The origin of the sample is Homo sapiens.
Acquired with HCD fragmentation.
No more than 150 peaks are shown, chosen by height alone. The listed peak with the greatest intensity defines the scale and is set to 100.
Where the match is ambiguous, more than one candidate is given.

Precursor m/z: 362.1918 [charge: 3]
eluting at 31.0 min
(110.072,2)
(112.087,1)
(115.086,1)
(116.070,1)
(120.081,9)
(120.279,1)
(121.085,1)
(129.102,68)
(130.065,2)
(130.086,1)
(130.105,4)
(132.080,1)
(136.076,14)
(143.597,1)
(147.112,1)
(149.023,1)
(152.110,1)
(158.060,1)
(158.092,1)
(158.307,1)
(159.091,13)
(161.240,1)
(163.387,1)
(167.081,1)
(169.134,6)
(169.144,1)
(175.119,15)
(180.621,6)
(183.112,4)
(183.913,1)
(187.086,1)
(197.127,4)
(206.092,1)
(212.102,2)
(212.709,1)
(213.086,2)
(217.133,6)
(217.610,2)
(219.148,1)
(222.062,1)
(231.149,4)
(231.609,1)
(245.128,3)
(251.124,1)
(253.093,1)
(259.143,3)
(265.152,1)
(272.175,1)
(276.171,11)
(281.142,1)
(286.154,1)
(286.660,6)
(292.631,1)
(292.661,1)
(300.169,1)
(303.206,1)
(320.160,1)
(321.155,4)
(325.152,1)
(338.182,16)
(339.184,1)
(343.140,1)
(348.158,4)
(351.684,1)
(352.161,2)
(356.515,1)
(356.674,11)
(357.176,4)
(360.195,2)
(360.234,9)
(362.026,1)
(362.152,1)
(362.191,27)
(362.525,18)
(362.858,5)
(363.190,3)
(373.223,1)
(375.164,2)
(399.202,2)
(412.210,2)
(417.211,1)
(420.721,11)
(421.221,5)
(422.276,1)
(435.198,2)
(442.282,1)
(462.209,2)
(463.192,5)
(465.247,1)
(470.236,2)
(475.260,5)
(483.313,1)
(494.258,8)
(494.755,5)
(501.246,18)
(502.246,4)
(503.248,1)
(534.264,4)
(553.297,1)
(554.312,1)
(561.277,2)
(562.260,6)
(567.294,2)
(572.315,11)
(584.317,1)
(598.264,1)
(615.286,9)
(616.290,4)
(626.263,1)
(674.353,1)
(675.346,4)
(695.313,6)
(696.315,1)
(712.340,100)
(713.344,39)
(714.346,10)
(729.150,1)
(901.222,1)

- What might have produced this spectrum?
  PFKPNYYR (almost certain)

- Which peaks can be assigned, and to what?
  712.340 y5, 713.344 y5 M+1, 362.191 prec(3+), 362.525 prec(3+) M+1, 501.246 y3, 338.182 y2, 175.119 y1, 136.076 immonium Y, 356.674 y5(2+), 420.721 y6(2+), 276.171 int FK, 714.346 y5 M+2, 120.081 immonium F, 615.286 y4, 494.258 y7(2+), 695.313 y5-NH3, 217.133 a2, 362.858 prec(3+) M+2, 494.755 y7(2+) M+1, 421.221 y6(2+) M+1, 502.246 y3 M+1, 357.176 y5(2+) M+1, 616.290 y4 M+1, 348.158 y5-NH3(2+), 321.155 y2-NH3, 245.128 b2, 363.190 prec(3+) M+3, 412.210 y6-NH3(2+), 567.294 b5-NH3, 375.164 int PNY, 212.102 int PN, 339.184 y2 M+1, 598.264 y4-NH3, 696.315 y5-NH3 M+1, 356.515 prec-NH3(3+), 503.248 y3 M+2, 292.661 b5(2+), 251.124 y3(2+), 584.317 b5, 373.223 b3, 158.092 y1-NH3, 121.085 immonium F M+1, 112.087 immonium R-NH3

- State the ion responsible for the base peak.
  That peak, m/z 712.340, is y5: the last 5 residues (PNYYR), charge 1+.

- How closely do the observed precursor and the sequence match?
  That is an error of +3.1 ppm, since the calculated m/z is 362.1907.

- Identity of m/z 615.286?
  Assignment for m/z 615.286: y4, i.e. the last 4 residues (NYYR), charge 1+.